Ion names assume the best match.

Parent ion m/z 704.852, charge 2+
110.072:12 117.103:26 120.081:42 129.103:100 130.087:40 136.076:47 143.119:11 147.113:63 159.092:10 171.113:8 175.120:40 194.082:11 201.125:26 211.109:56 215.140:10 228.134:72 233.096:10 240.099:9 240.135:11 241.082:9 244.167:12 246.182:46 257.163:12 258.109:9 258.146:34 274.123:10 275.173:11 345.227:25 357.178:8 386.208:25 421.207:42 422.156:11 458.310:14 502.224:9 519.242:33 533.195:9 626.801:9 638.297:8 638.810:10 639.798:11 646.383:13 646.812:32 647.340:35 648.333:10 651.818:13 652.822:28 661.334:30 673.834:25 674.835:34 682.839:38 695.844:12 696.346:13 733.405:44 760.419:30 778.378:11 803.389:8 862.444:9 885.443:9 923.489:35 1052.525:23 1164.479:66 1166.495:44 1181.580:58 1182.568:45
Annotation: {"y1 +K": 147.113, "y2 +Q": 275.173, "y4 +DE": 519.242, "y5 +K": 647.340, "y6 +I": 760.419, "y7 +Y": 923.489, "y8 +E": 1052.525, "y9 +E": 1181.580, "b2 +VQ": 228.134, "b3 +E": 357.178, "y1-18": 129.103, "y1-17": 130.087, "y2-18": 257.163, "y2-17": 258.146, "y3-18": 386.208, "y4-17": 502.224, "y10-17^2": 646.812, "b2-17": 211.109, "p-18^2": 695.844, "p-17^2": 696.346, "internal EEY": 422.156, "immonium Y": 136.076}
Call: VQEEYIKDEQK (very high, 99%)
PTMs: none | Monoisotopic mass: 1407.6882 Da | Intensity explained: 47% | Bond coverage: 8 of 10 | Protein match: 26S proteasome regulatory subunit 6B (PSMC4, P43686)

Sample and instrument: The biological source of the sample is Homo sapiens. MS2 fragmentation method: HCD.